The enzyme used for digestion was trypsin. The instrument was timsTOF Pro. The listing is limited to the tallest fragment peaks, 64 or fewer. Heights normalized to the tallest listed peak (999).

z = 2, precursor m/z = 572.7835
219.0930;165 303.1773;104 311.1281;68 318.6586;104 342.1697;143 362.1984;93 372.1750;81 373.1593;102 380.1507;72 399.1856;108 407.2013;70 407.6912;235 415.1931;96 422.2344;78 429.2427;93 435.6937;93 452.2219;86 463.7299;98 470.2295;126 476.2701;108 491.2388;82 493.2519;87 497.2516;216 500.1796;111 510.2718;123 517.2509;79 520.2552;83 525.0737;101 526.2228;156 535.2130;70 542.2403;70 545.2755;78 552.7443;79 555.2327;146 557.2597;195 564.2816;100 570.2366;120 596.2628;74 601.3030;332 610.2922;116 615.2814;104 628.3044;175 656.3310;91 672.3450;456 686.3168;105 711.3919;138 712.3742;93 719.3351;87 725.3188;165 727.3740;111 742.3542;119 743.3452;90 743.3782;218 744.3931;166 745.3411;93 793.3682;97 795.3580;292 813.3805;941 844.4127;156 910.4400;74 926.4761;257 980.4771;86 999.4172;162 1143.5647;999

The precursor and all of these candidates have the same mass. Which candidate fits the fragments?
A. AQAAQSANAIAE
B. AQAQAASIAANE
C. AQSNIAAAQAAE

It's A: AQAAQSANAIAE. A count of matched b and y ions gives 6 for A, 2 for B and 4 for C.

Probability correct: 0.99
Assigned peaks: 452.2219 (b5-H2O), 470.2295 (b5), 557.2597 (b6), 610.2922 (b7-H2O), 628.3044 (b7), 725.3188 (b8-NH3), 742.3542 (b8), 813.3805 (b9), 926.4761 (b10), 980.4771 (b11-NH3)